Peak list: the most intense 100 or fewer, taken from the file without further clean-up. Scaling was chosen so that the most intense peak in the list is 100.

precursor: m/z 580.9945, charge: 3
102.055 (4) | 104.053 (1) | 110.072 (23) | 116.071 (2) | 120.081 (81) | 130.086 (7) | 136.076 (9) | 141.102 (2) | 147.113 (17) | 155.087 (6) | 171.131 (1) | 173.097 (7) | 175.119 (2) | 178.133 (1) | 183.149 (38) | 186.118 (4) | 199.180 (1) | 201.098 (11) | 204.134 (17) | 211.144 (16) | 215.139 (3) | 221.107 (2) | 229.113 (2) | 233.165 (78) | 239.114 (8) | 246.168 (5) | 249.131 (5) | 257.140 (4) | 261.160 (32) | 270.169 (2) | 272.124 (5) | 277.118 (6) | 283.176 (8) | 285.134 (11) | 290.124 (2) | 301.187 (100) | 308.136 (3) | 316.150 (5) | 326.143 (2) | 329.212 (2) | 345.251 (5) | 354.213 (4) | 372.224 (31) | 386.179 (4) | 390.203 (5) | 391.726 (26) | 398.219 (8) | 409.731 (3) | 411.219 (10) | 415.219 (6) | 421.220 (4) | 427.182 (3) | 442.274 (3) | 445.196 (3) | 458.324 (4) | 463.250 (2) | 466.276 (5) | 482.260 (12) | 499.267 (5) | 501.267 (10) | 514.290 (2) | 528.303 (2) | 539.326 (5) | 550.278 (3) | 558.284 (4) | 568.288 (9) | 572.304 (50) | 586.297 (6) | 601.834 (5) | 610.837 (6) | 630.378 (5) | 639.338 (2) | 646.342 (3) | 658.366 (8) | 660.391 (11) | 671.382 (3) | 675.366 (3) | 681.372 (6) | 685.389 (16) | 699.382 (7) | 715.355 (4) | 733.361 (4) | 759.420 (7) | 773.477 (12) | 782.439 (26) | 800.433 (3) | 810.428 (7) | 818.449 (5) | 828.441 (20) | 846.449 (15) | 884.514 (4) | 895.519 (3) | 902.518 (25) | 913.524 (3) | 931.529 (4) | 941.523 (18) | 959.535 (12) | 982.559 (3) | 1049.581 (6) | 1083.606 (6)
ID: LFIFHTSLPIAEAPGK - confident
Chemical formula: C84H129N19O21 | Monoisotopic mass: 1739.9610 Da | Cleavages seen: 13 of 15 | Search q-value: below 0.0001 | Protein: SEC24 homolog C, COPII coat complex component (SEC24C, A0A3Q2UGR5)
Identified fragments: y3 = 301.187, Imm-F = 120.081, a2 = 233.165, y6 = 572.304, internal LP-CO = 183.149, b2 = 261.160, y4 = 372.224, y8 = 782.439, y8 2+ = 391.726, Imm-H = 110.072, b7-H2O = 828.441, b8-H2O = 941.523, y1 = 147.113, y2 = 204.134, y7 = 685.389, internal LP = 211.144, b7 = 846.449, b8 = 959.535, internal PIAEA = 482.260, internal FH = 285.134, y5 = 501.267, y3-H2O = 283.176, internal IFH = 398.219, b5 = 658.366, internal HT = 239.114, y1-NH3 = 130.086, b6 = 759.420, y11 = 1083.606, y12 2+ = 610.837, y12-H2O 2+ = 601.834, a5 = 630.378, internal AEA = 272.124, internal IFHT = 499.267, internal FH-CO = 257.140, Imm-E = 102.055, y4-H2O = 354.213, y10 = 982.559, y9 = 895.519, y13-H2O 2+ = 675.366
Likely also present: LFEISDIVVK, 2+, precursor 581.84. Ions: y3 = 345.251, b3 = 390.203, y6 = 660.391, y7 = 773.477, y8 = 902.518, y9 = 1049.581

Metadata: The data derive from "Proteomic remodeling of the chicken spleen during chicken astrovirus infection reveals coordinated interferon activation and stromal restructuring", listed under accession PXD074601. Sampled organism(s): Gallus gallus. Recorded for this sample: strain: specific-pathogen-free White Leghorn; material: spleen; time: 4 days post-infection. The proteins were cleaved with trypsin. Data acquired on Q Exactive.